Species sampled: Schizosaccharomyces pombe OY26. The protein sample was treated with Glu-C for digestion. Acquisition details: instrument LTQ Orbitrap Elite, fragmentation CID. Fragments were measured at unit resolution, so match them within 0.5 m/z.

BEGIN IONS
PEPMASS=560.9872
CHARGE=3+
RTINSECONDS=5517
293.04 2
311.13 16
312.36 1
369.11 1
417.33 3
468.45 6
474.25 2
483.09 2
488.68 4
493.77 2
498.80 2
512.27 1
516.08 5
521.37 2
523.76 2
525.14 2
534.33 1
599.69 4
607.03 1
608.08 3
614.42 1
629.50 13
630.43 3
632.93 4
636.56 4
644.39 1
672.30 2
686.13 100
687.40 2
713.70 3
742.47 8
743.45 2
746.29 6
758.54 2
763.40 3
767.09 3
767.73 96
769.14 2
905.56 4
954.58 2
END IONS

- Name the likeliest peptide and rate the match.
  * IFRVLKPGGVFGVYE (prob. 99%)

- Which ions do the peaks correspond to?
  y(2) (311.13), b(3) (417.33), b(11)++ (608.08), b(5) (629.50), b(5) isotope (630.43), y(12)++ (632.93), b(12)++ (636.56), b(13)++ (686.13), b(14)-H2O++ (758.54), b(14)++ (767.73)

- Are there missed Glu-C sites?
  The peptide contains none.

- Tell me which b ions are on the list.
  b3, b5, b11, b12, b13 and b14.

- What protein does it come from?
  Sterol 24-C-methyltransferase erg6 (erg6, O14321), residues 215 to 229.